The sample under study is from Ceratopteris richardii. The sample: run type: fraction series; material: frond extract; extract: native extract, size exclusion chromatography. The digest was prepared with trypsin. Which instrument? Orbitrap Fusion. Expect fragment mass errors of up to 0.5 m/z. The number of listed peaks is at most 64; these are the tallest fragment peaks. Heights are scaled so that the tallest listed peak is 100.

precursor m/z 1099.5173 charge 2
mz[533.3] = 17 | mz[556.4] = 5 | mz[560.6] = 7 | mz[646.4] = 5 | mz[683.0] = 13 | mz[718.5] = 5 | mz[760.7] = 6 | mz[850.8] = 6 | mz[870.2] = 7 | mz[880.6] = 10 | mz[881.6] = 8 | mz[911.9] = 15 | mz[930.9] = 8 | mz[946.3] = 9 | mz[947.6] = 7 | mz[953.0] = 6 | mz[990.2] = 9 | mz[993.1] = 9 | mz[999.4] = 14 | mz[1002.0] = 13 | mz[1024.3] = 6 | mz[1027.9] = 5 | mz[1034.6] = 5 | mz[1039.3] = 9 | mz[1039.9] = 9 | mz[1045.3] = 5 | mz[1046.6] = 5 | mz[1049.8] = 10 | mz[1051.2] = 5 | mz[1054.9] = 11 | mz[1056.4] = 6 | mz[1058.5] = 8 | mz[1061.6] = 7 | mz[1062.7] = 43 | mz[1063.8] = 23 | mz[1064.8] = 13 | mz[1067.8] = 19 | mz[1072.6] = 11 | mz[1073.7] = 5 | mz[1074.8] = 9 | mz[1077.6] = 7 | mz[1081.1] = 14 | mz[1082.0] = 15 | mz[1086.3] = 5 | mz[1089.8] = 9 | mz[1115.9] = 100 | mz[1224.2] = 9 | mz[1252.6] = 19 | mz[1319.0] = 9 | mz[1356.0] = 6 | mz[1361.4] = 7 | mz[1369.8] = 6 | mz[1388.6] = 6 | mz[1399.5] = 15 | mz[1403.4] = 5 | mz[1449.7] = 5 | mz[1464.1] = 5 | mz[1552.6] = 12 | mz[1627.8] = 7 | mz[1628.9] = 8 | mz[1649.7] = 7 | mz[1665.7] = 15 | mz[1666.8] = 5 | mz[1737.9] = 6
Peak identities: 533.3: y5 | 646.4: y6 | 880.6: y8 | 1252.6: y11 | 1627.8: y14 | 999.4: y17++ | 946.3: b8 | 1552.6: b13 | 1665.7: b14 | 1737.9: y15-H2O | 1054.9: y18-H2O++ | 1628.9: y14 iso1 | 1666.8: b14 iso1
Peptide: AEELQDIM[Oxidation]EQDYAIGSTIR (probable, 90%)
Chemical formula: C92H148N24O36S; Calculated mass: 2197.0209 Da; Precursor mass error: -0.4 ppm; Bond coverage: 6 of 18; Protein match: Nucleosome assembly protein (KP509_17G078800, A0A8T2SZV1); Location: 266-284; Protein's organism: Ceratopteris richardii